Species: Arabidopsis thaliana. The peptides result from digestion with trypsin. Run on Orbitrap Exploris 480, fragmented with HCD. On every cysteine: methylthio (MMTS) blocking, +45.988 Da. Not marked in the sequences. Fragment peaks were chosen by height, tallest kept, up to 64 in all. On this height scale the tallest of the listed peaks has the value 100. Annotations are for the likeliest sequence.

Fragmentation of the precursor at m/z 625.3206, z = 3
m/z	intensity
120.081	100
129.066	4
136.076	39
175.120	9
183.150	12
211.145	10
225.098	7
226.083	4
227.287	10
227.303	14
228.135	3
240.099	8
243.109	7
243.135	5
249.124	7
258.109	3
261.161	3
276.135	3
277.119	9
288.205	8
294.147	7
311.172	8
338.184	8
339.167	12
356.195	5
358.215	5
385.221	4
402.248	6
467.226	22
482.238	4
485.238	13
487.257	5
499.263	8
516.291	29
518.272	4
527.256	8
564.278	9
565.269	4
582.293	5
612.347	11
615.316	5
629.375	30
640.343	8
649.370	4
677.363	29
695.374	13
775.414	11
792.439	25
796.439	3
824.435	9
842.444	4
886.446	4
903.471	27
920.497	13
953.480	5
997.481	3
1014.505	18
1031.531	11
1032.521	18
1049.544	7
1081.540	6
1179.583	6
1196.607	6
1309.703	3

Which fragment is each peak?
175.120 is y1, 288.205 is y2, 402.248 is y3, 516.291 is y4, 629.375 is y5, 792.439 is y6, 920.497 is y7, 1049.544 is y8, 1196.607 is y9, 1309.703 is y10, 226.083 is b2, 339.167 is b3, 565.269 is b5, 385.221 is y3-NH3, 499.263 is y4-NH3, 612.347 is y5-NH3, 775.414 is y6-NH3, 903.471 is y7-NH3, 1031.531 is y8-H2O, 1032.521 is y8-NH3, 1179.583 is y9-NH3, 311.172 is a3, 183.150 is internal PL-CO, 211.145 is internal PL, 228.135 is internal NL, 240.099 is internal EQ-H2O, 243.135 is internal LE, 249.124 is internal FE-CO, 258.109 is internal EQ, 261.161 is internal LF, 277.119 is internal FE, 358.215 is internal PLF, 487.257 is internal EPLF, 615.316 is internal PLFEQ, 120.081 is immonium F, 136.076 is immonium Y

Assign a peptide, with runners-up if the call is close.
(-17.03)-QNLEPLFEQYINNLR
Est. probability: 99%

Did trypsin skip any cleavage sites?
Zero.

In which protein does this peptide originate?
Keratin, type II cytoskeletal 5 (KRT5, P13647, Homo sapiens), residues 213 to 227 (shared; other genes: 2).